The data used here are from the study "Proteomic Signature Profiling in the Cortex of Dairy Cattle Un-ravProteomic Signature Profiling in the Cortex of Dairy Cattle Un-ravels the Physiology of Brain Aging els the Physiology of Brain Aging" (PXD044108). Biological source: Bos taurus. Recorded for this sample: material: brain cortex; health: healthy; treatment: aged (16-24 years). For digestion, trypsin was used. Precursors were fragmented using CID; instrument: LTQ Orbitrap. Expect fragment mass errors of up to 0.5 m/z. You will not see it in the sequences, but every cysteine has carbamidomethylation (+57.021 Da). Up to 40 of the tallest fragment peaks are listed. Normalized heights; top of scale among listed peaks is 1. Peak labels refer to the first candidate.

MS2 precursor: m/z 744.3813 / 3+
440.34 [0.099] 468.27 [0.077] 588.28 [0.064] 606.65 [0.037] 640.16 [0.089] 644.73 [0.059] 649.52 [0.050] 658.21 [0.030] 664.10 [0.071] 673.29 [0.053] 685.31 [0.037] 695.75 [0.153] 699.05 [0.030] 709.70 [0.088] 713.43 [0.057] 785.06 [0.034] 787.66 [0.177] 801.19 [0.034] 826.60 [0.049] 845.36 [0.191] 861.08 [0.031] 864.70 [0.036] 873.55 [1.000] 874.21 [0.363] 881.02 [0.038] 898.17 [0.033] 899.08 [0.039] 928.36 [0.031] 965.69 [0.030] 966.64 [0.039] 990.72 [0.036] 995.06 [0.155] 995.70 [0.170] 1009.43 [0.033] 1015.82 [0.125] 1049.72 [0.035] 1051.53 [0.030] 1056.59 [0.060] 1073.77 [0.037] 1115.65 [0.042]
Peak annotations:
873.55	y18++
845.36	y17++
787.66	y16++
995.06	y20++
695.75	y21-H2O+++ or y21-NH3+++
640.16	b6-H2O
709.70	y14++
468.27	b4-H2O
966.64	y19++
1073.77	y11
1051.53	y21++
658.21	b6
Hits:
#1 EIGWGDVGGWTGQGGSILGTKR	probable, 90%
Modifications: none
Formula: C98H151N29O31
Backbone bonds with an ion: 8 of 21
Organism: Bos taurus
Precursor neutral mass: 2230.122 Da
Residues the ladder does not order: V7-G8, G9-T11, G12-R22